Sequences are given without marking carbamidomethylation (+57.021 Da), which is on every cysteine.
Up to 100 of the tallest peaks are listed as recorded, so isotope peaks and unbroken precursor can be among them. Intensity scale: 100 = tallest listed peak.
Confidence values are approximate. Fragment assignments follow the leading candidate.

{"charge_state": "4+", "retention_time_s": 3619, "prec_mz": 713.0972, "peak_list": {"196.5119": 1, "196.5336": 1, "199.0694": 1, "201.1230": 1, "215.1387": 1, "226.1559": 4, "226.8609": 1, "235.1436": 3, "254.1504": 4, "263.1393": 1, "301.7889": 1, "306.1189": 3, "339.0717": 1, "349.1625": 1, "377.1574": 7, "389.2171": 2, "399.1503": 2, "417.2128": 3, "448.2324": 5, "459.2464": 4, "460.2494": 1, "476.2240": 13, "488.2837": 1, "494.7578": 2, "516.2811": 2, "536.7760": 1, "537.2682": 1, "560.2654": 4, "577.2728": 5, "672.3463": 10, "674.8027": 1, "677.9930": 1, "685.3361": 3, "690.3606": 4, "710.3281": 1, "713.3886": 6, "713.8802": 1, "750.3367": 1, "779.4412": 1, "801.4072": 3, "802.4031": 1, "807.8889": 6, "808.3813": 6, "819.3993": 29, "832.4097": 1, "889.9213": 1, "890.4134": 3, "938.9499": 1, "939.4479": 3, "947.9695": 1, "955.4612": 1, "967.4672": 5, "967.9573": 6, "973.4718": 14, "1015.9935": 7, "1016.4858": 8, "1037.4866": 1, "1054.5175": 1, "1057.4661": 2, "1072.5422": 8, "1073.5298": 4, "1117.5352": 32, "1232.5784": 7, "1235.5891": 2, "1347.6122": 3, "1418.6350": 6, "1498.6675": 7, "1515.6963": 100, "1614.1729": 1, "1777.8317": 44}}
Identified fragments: 459.2464 y3, 685.3361 y5, 832.4097 y6, 494.7578 y7^2, 1232.5784 y9, 1347.6122 y10, 1418.6350 y11, 1515.6963 y12, 807.8889 y13^2, 1777.8317 y14, 938.9499 y15^2, 967.4672 y16^2, 1015.9935 y17^2, 306.1189 b3, 377.1574 b4, 476.2240 b5, 577.2728 b6, 690.3606 b7, 819.3993 b8, 973.4718 b10, 1072.5422 b11, 536.7760 b11^2, 1235.5891 b12, 1498.6675 y12-17, 672.3463 b7-18, 955.4612 b10-18, 1054.5175 b11-18, 349.1625 a4, 448.2324 a5, 201.1230 internal VT, 215.1387 internal TI, 235.1436 internal VY-28, 254.1504 internal PGV, 263.1393 internal VY, 399.1503 internal PADD, 417.2128 internal PGVY, 516.2811 internal PGVYV, 460.2494 y3 iso1
What it could be:
1) (-17.03)-QGHAVTIEPGVYVPADDERFPEHFR (99%)
Modifications: cyclisation to pyroglutamate on the N-terminus; Mass error: +1.0 ppm; Backbone bonds with an ion: 18 of 24; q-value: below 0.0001; From protein: Xaa-Pro aminopeptidase (SMACR_07000, A0A8S8ZN88); Residues: 446-470; Precursor neutral mass: 2848.360 Da

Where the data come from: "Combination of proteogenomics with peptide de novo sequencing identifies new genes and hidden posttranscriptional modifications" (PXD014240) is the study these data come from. Derived from Sordaria macrospora. Recorded for this sample: strain: R19027 (wild type); genotype: wild type; genome: PRJNA391581; material: mycelium; time: 7 days; medium: BMM liquid medium; method: trypsin digestion, pH 8. The protease here was trypsin.